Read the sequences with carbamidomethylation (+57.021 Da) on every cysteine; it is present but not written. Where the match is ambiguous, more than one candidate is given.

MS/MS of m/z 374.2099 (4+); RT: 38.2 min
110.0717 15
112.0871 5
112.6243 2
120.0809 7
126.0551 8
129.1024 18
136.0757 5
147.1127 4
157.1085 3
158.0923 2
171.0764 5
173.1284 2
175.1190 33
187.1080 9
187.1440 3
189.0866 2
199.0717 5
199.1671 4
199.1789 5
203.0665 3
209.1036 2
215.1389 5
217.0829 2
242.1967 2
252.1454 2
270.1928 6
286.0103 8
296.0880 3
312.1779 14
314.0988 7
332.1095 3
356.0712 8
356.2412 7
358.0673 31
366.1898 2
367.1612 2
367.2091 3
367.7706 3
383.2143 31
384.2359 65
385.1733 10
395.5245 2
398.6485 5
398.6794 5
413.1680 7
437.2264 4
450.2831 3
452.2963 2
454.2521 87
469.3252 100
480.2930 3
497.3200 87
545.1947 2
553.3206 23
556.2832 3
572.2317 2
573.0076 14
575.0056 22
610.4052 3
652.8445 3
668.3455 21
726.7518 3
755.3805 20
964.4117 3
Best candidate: RLNLLESDVAAHR
How sure: 0.99
Close rivals: none close
Modified residues: none
Elemental formula: C63H108N22O20
Calculated monoisotopic mass: 1492.8110 Da
Bond coverage: 11 of 12
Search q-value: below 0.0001
From protein: Spectrin alpha chain (A0A5K4F8H0)
Location: 721-733
Taxon: Schistosoma mansoni
Observed mass: 1492.810 Da
Stretches of unproven order: R1-L2
Explained peaks: a4 (469.3252); b4 (497.3200); y4 (454.2521); b3 (384.2359); y1 (175.1190); y3 (383.2143); y5 (553.3206); y6 (668.3455); y7 (755.3805); H immonium (110.0717); y2 (312.1779); int(ESD-H2O) (314.0988); a3 (356.2412); b2 (270.1928); int(ES-H2O) (199.0717); R-NH3 immonium (112.0871); y4-NH3 (437.2264); b3-NH3 (367.2091); b5 (610.4052); int(SD) (203.0665); b4-NH3 (480.2930); int(ESD) (332.1095); y1-H2O (157.1085); int(ES) (217.0829); y3-NH3 (366.1898); int(ES-CO) (189.0866); y1-NH3 (158.0923); int(AH) (209.1036); a2 (242.1967)

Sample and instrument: organism=Schistosoma mansoni. Digestion was done with trypsin.